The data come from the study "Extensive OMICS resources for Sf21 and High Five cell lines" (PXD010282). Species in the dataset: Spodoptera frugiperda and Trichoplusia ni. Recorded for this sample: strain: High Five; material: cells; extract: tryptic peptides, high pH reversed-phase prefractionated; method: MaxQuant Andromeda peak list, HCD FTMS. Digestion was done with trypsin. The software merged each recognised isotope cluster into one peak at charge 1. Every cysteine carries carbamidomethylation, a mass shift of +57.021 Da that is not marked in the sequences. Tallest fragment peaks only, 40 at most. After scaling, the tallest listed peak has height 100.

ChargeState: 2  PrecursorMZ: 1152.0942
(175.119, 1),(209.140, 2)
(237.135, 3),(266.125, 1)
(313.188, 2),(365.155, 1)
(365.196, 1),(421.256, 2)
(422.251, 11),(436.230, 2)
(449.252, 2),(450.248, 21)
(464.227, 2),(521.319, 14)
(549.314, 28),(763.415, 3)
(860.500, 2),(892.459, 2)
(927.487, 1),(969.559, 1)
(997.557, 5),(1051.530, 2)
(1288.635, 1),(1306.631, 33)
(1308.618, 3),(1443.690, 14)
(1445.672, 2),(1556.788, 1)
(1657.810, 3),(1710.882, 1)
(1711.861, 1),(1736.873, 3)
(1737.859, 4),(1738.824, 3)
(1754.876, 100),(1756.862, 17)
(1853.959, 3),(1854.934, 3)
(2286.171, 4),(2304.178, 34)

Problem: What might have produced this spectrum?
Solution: LAQHVPTLHPTSEELSIGSMR
Reliability: confident

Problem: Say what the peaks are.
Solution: y1 (175.119), HV-CO internal (209.140), HV internal (237.135), QH internal (266.125), b3 (313.188), QHV internal (365.196), a4 (422.251), AQHV internal (436.230), PTLH internal (449.252), b4 (450.248), a5 (521.319), b5 (549.314), y7 (763.415), b8 (860.500), y8 (892.459), b17++ (927.487), a9 (969.559), b9 (997.557), y19-NH3++ (1051.530), y12-H2O (1288.635), y12 (1306.631), y13 (1443.690), y14 (1556.788), y15 (1657.810), y16-H2O (1736.873), y16-NH3 (1737.859), y16 (1754.876), b17 (1853.959)

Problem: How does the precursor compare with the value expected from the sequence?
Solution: By calculation the m/z is 1152.0943, which means an error of -0.1 ppm.